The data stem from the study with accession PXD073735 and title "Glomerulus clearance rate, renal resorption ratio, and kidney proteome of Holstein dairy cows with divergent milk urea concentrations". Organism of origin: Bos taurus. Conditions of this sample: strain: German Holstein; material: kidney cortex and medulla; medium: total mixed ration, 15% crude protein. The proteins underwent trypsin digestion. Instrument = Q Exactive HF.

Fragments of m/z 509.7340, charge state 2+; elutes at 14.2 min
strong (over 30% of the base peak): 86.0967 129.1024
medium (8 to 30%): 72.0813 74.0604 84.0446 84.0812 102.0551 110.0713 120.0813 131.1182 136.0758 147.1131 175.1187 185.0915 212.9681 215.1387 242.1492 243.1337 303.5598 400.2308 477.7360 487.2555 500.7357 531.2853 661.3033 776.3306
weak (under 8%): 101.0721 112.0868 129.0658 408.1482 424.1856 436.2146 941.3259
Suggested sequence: LEDC[Propionamide]SPQR (high)
Modifications: propionamide on C4 | Source protein: Tetraspanin-6 (TSPAN6, Q32KU6) | Residues: 180-187 | Order not shown by the fragments: L1-E2, P6-Q7
Fragment assignments:
175.12 y1
400.23 y3
487.26 y4
661.30 y5
776.33 y6
243.13 b2
215.14 a2
500.74 p-H2O^2+
185.09 int(SP)
84.04 immonium E-H2O
86.10 immonium L/I
101.07 immonium Q
102.06 immonium E
112.09 immonium R-NH3